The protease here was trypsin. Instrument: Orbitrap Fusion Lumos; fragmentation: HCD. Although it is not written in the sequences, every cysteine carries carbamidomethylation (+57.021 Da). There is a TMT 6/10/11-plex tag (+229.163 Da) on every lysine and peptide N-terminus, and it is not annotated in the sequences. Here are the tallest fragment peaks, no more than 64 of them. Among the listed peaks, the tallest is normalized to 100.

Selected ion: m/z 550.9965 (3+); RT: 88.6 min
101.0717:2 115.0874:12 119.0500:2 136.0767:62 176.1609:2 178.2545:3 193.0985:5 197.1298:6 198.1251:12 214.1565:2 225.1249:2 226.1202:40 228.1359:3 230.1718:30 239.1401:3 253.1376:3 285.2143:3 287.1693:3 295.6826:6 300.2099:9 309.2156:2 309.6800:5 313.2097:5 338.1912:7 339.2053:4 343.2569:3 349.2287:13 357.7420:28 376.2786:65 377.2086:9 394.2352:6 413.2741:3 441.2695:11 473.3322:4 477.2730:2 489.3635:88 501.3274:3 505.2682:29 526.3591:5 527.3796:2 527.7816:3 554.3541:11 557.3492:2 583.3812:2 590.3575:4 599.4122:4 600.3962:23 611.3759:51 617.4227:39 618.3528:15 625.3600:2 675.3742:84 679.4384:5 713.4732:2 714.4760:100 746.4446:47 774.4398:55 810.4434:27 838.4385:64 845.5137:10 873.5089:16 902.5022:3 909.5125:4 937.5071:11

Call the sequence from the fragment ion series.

At charge 3+, a precursor m/z of 550.9965 gives a neutral mass of 1649.968 Da.

y ladder, read from the C-terminal end, beginning with water plus a proton (19.018):
y1 376.2786: +357.2608 = K(+229.16)
y2 489.3635: +113.0849 = L/I
y3 617.4227: +128.0592 = Q
y4 714.4760: +97.0533 = P
From the last y ion to the intact peptide (MH+): 936.50 = a gap (residues unknown)

From a start of one proton (1.007), the b ions read from the N-terminal end:
b1 377.2086: +376.2013 = M(+15.99) with the terminal +229.16
b2 505.2682: +128.0596 = Q
b3 618.3528: +113.0846 = L/I
b4 675.3742: +57.0214 = G
b5 838.4385: +163.0643 = Y
b6 937.5071: +99.0686 = V

Matched peptide: M[Oxidation]QLGYVPQLK. Calculated mass: 1649.958 Da. The steps do not tell L from I, so the letters chosen there are not shown by the ladders.

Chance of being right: 0.99
Marked peaks:
m/z 101.0717: Q immonium
m/z 136.0767: Y immonium
m/z 197.1298: internal-VP
m/z 198.1251: internal-PQ-CO
m/z 226.1202: internal-PQ
m/z 230.1718: cleaved tag
m/z 309.2156: y(3)++
m/z 339.2053: internal-PQL
m/z 349.2287: y(4)-NH3++
m/z 357.7420: y(4)++
m/z 376.2786: y(1)+
m/z 377.2086: b(1)+
m/z 441.2695: b(2)-CH4SO+
m/z 477.2730: a(2)+
m/z 489.3635: y(2)+
m/z 505.2682: b(2)+
m/z 554.3541: b(3)-CH4SO+
m/z 590.3575: a(3)+
m/z 599.4122: y(3)-H2O+
m/z 600.3962: y(3)-NH3+
m/z 611.3759: b(4)-CH4SO+
m/z 617.4227: y(3)+
m/z 618.3528: b(3)+
m/z 675.3742: b(4)+
m/z 714.4760: y(4)+
m/z 774.4398: b(5)-CH4SO+
m/z 810.4434: a(5)+
m/z 838.4385: b(5)+
m/z 873.5089: b(6)-CH4SO+
m/z 909.5125: a(6)+
m/z 937.5071: b(6)+